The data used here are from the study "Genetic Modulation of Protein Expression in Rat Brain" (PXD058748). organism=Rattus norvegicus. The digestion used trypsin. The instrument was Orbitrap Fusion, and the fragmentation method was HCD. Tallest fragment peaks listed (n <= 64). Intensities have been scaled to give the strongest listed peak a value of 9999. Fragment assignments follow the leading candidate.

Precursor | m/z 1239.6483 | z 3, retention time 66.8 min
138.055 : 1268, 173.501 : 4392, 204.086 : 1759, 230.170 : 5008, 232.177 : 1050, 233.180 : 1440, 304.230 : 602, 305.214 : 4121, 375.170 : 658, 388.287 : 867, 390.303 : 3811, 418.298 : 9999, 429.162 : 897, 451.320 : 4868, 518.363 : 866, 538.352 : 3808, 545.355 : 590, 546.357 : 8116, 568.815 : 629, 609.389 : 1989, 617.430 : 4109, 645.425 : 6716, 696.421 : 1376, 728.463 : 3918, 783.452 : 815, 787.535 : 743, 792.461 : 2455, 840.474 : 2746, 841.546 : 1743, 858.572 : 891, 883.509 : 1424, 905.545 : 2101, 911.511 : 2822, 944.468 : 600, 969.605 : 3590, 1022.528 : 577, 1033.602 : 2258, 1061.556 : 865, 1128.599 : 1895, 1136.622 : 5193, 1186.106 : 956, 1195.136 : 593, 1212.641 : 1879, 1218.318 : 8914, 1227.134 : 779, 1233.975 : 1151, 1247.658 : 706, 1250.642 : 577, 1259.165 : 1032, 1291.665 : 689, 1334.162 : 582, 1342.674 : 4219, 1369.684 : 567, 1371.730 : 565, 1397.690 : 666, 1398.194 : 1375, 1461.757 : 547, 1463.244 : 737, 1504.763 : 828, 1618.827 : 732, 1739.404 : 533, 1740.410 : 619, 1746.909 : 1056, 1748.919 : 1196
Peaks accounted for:
305.214: intact tag
375.170: int QVM(ox)
390.303: a1
418.298: b1
429.162: int PSED
451.320: y1
518.363: a2
538.352: y2
546.357: b2
568.815: y9++
609.389: y3
617.430: a3
645.425: b3
696.421: y4
728.463: b4-CH4SO
783.452: y5
792.461: b4
840.474: y6
841.546: b5-CH4SO
905.545: b5
911.511: y7
944.468: y16++
969.605: b6-CH4SO
1022.528: y17++
1033.602: b6
1128.599: y19++
1136.622: y9
1186.106: y20++
1218.318: precursor-CH4SO+++
1227.134: b19++
1233.975: precursor-NH3+++
1247.658: y10-NH3
1250.642: y21++
1334.162: y23-NH3++
1342.674: y23++
1397.690: y24-H2O++
1398.194: y24-NH3++
1461.757: b10
1463.244: y25++
Sequence: (tmtpro)-LQVM(ox)IQPSEDIVRPENGPEQPQAGSSASK(tmtpro)
Est. probability: 99%
Modified residues: a TMTpro tag on the N-terminus, oxidation on M4 and a TMTpro tag on K29; Formula: C146[13C]14H264N40[15N]4O54S; Cleavages seen: 20 of 28; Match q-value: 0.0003; Protein's organism: Rattus norvegicus; Precursor neutral mass: 3715.923 Da